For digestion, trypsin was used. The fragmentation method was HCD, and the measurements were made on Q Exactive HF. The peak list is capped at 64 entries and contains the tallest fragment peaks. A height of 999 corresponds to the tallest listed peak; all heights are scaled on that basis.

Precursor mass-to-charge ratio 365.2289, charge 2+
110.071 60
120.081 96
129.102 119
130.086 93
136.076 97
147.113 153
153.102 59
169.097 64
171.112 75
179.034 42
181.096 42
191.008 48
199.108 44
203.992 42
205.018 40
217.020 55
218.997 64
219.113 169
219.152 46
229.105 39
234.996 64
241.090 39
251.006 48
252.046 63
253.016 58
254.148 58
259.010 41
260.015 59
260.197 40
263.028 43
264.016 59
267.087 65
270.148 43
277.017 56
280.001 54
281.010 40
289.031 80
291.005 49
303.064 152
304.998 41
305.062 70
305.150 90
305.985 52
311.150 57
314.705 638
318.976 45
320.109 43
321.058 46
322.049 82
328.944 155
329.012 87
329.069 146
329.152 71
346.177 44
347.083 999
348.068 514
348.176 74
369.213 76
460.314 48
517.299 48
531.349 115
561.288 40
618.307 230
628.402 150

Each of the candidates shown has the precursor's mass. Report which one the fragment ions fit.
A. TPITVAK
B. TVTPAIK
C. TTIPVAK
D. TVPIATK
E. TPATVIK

Chosen: E (TPATVIK).

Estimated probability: 0.95
Interpreted peaks: y1-H2O 129.102, y1-NH3 130.086, y1 147.113, a2 171.112, b2-H2O 181.096, b2 199.108, y2 260.197, b3 270.148, y6²⁺ 314.705, int PATV 369.213, y4 460.314, y5 531.349, y6 628.402